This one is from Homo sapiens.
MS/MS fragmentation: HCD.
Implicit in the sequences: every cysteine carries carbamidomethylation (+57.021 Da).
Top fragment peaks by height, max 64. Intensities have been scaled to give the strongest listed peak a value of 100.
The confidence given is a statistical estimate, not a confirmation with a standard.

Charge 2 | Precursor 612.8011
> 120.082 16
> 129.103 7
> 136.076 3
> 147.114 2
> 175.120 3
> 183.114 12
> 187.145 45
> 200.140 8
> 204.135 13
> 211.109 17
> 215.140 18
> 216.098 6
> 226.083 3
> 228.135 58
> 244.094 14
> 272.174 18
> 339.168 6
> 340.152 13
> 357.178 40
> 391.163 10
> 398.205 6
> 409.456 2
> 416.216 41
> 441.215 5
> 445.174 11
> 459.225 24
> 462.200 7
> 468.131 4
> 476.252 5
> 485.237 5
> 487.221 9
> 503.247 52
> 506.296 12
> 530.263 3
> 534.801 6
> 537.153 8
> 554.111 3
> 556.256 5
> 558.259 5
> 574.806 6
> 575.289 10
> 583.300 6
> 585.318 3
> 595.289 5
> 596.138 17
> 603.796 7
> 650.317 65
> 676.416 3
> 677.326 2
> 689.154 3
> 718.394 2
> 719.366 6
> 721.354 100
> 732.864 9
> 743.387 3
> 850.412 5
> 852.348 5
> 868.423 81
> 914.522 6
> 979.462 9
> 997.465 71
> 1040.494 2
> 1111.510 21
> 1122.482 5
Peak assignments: 120.082 [immonium F]; 129.103 [y1-H2O]; 147.114 [y1]; 200.140 [a2]; 204.135 [y2]; 211.109 [b2-NH3]; 216.098 [int. NE-CO]; 226.083 [int. NE-H2O]; 228.135 [b2]; 244.094 [int. NE]; 339.168 [b3-H2O]; 340.152 [b3-NH3]; 357.178 [b3]; 391.163 [int. NEF]; 398.205 [y4-H2O]; 416.216 [y4]; 462.200 [int. NEFA]; 485.237 [y5-H2O]; 487.221 [b4-NH3]; 503.247 [y5]; 556.256 [y10 2+]; 558.259 [b5-NH3]; 575.289 [b5]; 603.796 [parent-H2O 2+]; 650.317 [y6]; 721.354 [y7]; 850.412 [y8-H2O]; 868.423 [y8]; 979.462 [y9-H2O]; 997.465 [y9]; 1111.510 [y10]
Best match: LNEFAFSPDGK
Posterior probability: 0.99
Modified residues: none | Intensity explained: 73% | Bond coverage: 9 of 10 | Protein match: WD repeat-containing protein 20 (WDR20, Q8TBZ3)